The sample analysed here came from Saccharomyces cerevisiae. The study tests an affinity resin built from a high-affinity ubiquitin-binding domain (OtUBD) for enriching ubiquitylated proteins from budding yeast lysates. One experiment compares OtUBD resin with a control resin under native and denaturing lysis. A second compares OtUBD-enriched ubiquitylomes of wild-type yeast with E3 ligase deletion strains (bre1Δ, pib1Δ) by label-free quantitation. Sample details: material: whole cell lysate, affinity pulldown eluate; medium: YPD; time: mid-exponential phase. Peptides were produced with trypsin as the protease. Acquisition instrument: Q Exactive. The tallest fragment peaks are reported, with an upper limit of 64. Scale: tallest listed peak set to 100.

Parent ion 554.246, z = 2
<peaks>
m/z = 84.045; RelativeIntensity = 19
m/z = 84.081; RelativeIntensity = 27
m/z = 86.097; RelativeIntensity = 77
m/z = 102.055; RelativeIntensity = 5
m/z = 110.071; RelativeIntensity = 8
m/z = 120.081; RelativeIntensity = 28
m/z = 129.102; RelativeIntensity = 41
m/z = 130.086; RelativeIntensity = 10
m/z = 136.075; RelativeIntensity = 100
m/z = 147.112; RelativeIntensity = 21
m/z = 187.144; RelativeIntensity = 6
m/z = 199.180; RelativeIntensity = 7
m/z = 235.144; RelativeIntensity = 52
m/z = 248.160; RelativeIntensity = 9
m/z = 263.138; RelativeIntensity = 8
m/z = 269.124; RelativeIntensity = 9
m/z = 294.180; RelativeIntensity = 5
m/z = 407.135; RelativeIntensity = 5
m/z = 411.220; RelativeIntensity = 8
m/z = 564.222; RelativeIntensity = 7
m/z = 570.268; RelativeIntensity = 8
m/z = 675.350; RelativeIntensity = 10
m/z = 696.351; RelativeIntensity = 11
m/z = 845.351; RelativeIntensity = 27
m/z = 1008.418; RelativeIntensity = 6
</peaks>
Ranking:
  VYC(+45.99)ADVYTK (99%)
PTMs: methylthio (MMTS) blocking on C3
Source protein: Ribosomal lysine N-methyltransferase 1 (RKM1, Q08961)
Residues: 425-433
Neutral mass: 1106.477 Da
Fragment assignments:
- 147.11: y1
- 248.16: y2
- 411.22: y3
- 696.35: y6
- 845.35: y7
- 1008.42: y8
- 263.14: b2
- 129.10: y1-H2O
- 130.09: y1-NH3
- 235.14: a2
- 84.08: K-NH3 immonium
- 136.08: Y immonium